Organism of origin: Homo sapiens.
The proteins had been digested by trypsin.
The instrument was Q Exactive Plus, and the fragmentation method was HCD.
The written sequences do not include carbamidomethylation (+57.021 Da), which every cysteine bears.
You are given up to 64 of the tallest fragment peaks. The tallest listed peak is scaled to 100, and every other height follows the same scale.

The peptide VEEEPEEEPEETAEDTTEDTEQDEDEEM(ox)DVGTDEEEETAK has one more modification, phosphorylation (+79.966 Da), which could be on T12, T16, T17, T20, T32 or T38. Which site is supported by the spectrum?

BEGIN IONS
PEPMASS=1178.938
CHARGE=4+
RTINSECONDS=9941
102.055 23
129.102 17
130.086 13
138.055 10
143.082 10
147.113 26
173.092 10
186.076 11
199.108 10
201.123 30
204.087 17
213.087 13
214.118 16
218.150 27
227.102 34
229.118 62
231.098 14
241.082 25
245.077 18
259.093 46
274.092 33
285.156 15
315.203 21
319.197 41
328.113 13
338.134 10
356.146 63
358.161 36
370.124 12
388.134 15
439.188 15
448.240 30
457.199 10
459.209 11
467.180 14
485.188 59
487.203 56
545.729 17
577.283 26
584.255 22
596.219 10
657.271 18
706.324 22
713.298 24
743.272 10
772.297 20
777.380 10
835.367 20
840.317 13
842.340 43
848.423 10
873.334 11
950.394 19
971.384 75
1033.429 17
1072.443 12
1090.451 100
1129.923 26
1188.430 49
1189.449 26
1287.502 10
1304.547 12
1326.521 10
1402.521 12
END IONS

T32 bears the modification, and the peptide is VEEEPEEEPEETAEDTTEDTEQDEDEEM(ox)DVGT(ph)DEEEETAK. Checked against y3 at 319.197, y4 at 448.240 and y5 at 577.283: T32 fits, no fit for T38. T32, not T20, is consistent with y10 at 1188.430, y11 at 1287.502 and y12 at 1402.521. T32 accounts for y10 at 1188.430, y11 at 1287.502 and y12 at 1402.521, which T17 cannot do.

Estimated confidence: secure
Peak labels: y1 at 147.113, y2 at 218.150, y3 at 319.197, y4 at 448.240, y5 at 577.283, y6 at 706.324, y7 at 835.367, y8 at 950.394, y10 at 1188.430, y11 at 1287.502, y12 at 1402.521, b2 at 229.118, b3 at 358.161, b4 at 487.203, b5 at 584.255, b6 at 713.298, b7 at 842.340, b8 at 971.384, b11 at 1326.521, y1-H2O at 129.102, y1-NH3 at 130.086, y9-H3PO4 at 1033.429, y10-H3PO4 at 1090.451, y10-H3PO4(2+) at 545.729, y12-H3PO4 at 1304.547, a2 at 201.123, a4 at 459.209, int(TA) at 173.092, int(EP-CO) at 199.108, int(ET-H2O) at 213.087, int(EP) at 227.102, int(ET) at 231.098, int(EE-H2O) at 241.082, int(ED) at 245.077, int(EE) at 259.093, int(EEP-H2O) at 338.134, int(EEP) at 356.146, int(EEE-H2O) at 370.124, int(EEE) at 388.134, int(EEEP) at 485.188, int(PEETAE) at 657.271, immonium E at 102.055